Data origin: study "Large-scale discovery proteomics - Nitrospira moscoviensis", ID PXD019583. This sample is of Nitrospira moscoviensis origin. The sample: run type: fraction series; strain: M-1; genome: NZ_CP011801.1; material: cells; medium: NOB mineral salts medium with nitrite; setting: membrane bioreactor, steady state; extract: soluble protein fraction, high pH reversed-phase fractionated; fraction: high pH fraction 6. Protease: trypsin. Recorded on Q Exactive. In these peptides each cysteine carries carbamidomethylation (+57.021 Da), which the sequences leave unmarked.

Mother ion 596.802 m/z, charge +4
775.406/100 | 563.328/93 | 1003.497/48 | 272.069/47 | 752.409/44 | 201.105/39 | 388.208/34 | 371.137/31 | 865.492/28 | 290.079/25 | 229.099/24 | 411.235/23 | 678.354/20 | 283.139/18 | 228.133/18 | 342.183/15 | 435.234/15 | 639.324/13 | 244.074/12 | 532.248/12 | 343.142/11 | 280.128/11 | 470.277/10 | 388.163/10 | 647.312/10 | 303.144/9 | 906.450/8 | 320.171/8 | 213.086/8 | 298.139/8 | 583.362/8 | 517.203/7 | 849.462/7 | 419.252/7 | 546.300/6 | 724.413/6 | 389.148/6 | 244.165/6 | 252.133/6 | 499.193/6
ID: ECVQPGQKPMLIPMPDYRPK, 0.90
Mods: only the fixed ones
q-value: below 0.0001
Organism: Nitrospira moscoviensis
Order not fixed by the main ion series: E1-C2, P5-I12, Y17-R18, P19-K20
Marked peaks: 201.105: internal PM-CO, 213.086: internal PD, 228.133: internal VQ, 229.099: internal PM, 244.165: y2, 272.069: b2-H2O, 283.139: internal QPG, 290.079: b2, 320.171: internal YR, 342.183: internal PML, 371.137: b3-H2O, 388.163: internal CVQ, 388.208: y6++, 389.148: b3, 411.235: internal PGQK, 470.277: internal KPML, 499.193: b4-H2O, 517.203: b4, 532.248: internal PDYR, 546.300: y4-NH3, 563.328: y4, 639.324: internal PGQKPM, 678.354: y5, 775.406: y6, 906.450: y7, 1003.497: y8